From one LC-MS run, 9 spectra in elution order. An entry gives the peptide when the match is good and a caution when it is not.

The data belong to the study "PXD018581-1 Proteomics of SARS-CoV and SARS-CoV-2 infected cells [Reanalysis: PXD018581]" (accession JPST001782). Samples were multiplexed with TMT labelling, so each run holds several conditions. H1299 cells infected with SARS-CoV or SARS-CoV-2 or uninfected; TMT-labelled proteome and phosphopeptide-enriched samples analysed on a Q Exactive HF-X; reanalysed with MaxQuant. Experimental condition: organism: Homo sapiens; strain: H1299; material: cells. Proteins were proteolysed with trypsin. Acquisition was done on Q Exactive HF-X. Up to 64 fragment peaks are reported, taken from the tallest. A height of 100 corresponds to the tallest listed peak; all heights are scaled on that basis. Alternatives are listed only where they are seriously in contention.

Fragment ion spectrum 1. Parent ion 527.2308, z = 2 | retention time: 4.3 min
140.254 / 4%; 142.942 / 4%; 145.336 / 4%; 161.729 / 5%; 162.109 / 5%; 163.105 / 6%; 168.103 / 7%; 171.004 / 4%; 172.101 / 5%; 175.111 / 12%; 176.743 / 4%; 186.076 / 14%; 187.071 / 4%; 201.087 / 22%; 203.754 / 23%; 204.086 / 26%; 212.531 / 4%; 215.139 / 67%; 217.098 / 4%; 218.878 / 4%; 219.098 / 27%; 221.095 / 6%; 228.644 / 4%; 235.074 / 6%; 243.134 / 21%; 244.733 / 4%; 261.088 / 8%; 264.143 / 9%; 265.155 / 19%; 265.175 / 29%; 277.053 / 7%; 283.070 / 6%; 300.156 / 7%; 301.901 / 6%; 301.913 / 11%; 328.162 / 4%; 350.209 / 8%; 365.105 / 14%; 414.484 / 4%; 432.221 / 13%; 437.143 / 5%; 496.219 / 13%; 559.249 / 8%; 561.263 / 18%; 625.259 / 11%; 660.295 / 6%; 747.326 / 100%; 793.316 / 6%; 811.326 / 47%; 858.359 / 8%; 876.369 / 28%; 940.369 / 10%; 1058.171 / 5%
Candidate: no peptide assigned
Measured neutral mass: 1052.447 Da

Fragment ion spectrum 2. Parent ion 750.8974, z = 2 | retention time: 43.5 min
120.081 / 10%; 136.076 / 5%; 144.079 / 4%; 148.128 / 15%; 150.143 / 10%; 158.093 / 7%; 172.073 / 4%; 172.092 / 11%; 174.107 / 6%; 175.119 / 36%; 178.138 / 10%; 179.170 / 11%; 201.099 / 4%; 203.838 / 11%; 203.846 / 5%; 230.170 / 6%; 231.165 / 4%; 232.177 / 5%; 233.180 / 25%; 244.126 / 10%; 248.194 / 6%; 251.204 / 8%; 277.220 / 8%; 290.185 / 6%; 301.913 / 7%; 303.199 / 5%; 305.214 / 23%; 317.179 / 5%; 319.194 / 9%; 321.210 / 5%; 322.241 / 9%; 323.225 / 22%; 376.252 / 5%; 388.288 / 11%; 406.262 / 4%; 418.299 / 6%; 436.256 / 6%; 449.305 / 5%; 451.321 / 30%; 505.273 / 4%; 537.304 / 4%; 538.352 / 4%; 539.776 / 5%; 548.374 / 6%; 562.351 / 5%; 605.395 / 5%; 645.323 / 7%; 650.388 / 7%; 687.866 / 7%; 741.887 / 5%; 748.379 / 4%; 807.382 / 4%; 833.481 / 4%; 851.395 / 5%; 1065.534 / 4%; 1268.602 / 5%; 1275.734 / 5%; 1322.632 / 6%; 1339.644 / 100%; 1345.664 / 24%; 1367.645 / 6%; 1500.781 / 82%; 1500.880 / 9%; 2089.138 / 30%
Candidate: [+304.2071]-MTISQQEFGR
How sure: speculative, 30%
Other candidates: none of these [fair, 70%]
Measured neutral mass: 1499.780 Da
Peak labels: 120.081 = immonium F, 158.093 = y1-NH3, 175.119 = y1, 305.214 = intact tag, 436.256 = b1, 537.304 = b2, 650.388 = b3, 741.887 = precursor-H2O++, 851.395 = y7, 1065.534 = y9, 1500.781 = precursor

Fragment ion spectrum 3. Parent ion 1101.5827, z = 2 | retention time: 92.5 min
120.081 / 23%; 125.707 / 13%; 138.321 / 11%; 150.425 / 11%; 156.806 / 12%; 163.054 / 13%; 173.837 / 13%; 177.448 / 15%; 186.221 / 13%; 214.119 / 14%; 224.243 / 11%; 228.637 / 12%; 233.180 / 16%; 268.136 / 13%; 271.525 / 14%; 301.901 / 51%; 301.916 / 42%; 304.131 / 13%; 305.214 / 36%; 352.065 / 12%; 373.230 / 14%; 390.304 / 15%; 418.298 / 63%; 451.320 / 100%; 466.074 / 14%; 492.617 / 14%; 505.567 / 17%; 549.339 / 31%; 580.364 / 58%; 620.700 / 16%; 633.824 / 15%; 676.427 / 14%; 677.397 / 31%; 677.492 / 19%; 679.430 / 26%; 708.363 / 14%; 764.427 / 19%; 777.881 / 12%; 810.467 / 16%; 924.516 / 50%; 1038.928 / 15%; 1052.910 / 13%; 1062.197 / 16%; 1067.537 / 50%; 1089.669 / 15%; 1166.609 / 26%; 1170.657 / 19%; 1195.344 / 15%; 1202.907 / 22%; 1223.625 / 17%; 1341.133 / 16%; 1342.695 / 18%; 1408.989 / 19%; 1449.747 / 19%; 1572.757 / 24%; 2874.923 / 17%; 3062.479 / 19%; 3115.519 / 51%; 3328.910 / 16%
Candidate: not identified
Measured neutral mass: 2201.151 Da

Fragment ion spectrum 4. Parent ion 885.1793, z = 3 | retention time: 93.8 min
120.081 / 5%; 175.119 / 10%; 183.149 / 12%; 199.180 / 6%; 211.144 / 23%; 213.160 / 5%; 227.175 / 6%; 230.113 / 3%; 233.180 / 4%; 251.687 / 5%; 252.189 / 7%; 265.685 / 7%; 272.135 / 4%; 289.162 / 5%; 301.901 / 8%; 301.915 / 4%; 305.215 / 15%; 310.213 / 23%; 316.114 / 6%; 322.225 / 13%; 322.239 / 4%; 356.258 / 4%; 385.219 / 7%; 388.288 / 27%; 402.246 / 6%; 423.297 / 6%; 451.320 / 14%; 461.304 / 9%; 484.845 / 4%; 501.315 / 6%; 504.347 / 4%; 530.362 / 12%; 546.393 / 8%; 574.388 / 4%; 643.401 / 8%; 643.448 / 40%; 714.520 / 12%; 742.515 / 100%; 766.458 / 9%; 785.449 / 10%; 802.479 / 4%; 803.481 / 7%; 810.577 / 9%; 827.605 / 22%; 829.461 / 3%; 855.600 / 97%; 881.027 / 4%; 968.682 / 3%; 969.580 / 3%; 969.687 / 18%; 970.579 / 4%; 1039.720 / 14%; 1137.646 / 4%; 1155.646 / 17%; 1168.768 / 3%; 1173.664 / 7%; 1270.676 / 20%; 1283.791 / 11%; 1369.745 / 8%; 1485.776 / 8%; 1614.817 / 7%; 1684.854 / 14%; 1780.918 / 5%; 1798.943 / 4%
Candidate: no reliable match
Measured neutral mass: 2652.516 Da

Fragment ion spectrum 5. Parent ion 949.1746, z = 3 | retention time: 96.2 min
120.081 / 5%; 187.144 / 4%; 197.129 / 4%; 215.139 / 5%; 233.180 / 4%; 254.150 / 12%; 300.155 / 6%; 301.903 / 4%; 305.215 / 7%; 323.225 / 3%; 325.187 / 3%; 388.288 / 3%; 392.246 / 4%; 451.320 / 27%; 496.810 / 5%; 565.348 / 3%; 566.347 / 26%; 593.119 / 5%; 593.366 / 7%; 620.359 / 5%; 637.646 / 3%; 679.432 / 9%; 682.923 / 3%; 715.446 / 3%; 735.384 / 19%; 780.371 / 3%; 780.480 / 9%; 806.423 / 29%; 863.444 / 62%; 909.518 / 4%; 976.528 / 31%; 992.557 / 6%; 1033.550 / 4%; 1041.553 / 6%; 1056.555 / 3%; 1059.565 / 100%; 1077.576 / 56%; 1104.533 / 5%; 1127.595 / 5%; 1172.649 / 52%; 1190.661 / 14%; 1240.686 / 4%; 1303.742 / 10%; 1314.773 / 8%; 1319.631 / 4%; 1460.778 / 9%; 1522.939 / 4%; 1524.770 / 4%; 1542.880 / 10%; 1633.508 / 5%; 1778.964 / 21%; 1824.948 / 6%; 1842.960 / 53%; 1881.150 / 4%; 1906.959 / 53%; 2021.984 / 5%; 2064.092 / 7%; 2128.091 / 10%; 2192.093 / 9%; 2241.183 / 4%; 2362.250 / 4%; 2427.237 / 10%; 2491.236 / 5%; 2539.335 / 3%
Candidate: unassigned
Measured neutral mass: 2844.502 Da

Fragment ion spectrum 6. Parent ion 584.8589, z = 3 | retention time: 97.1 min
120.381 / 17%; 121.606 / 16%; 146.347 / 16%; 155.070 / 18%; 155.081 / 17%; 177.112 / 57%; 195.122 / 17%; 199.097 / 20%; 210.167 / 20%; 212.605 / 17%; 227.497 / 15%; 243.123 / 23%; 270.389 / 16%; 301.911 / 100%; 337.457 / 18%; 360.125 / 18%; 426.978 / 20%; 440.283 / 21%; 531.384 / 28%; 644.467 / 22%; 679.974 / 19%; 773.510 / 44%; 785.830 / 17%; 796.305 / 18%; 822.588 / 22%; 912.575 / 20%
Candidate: unknown
Measured neutral mass: 1751.555 Da

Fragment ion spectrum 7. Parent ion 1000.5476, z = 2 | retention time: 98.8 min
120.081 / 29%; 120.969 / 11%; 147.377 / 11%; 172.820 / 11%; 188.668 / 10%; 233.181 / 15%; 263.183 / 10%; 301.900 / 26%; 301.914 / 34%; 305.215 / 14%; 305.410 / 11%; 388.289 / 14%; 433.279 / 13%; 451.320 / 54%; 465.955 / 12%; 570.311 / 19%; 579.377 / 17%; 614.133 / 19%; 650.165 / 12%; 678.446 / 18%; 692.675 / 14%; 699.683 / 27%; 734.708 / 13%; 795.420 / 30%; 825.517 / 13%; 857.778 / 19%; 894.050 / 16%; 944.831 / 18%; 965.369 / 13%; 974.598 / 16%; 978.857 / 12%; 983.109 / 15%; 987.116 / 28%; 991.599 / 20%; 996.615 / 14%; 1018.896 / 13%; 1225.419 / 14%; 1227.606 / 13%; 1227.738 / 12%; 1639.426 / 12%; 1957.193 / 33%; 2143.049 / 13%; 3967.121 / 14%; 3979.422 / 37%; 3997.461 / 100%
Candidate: no peptide assigned
Measured neutral mass: 1999.081 Da

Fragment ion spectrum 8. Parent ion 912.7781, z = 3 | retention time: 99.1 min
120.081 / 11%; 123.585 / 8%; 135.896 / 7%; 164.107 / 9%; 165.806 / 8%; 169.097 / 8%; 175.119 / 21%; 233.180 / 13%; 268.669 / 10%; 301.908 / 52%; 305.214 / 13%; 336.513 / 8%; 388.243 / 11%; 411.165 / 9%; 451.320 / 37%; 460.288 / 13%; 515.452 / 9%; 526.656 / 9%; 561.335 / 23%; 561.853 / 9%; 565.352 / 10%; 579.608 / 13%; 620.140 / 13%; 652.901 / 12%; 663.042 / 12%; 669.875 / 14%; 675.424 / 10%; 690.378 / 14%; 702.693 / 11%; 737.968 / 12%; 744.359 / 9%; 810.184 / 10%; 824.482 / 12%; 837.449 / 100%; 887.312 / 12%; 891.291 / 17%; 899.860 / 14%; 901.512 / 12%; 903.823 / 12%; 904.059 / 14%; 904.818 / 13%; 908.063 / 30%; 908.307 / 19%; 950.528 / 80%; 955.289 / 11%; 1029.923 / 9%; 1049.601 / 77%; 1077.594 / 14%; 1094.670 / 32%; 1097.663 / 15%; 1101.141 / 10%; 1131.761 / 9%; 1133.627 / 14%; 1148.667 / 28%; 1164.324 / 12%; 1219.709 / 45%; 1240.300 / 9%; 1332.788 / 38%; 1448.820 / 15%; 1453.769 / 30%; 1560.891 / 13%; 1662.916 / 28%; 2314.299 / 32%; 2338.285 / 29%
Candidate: unidentified
Measured neutral mass: 2735.312 Da
Some peaks fit a peptide that may have been co-isolated: [+304.2071]-IK[+304.2071]EDEDDK[+304.2071]TVLDLAVVLFETATLR [z=4] - 175.119 = y1, 460.288 = y4, 561.335 = y5, 690.378 = y6, 837.449 = y7, 950.528 = y8, 1049.601 = y9, 1094.670 = b4, 1148.667 = y10, 1219.709 = y11, 1332.788 = y12, 1453.769 = b7, 1560.891 = y14, 2314.299 = b12

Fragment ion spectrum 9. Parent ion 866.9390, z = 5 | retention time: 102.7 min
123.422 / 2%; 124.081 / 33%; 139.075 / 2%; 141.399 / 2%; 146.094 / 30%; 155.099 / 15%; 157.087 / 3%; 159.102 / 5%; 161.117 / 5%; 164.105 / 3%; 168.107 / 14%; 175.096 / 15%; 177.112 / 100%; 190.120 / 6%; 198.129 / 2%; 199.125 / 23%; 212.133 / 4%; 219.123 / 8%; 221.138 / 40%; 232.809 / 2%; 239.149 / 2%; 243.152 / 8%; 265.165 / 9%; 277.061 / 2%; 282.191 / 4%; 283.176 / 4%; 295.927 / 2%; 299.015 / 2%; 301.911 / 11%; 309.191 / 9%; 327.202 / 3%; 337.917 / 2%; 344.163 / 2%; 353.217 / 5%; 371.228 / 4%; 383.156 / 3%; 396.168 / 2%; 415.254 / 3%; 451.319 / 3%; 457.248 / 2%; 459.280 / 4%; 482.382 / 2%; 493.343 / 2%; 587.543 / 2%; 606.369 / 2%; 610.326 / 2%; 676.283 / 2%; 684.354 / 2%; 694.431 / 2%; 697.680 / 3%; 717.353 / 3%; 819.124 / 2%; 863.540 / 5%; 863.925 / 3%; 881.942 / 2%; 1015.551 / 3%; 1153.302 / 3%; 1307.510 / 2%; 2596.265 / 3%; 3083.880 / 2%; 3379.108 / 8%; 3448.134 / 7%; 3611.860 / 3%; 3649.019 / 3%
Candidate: unassigned
Measured neutral mass: 4329.659 Da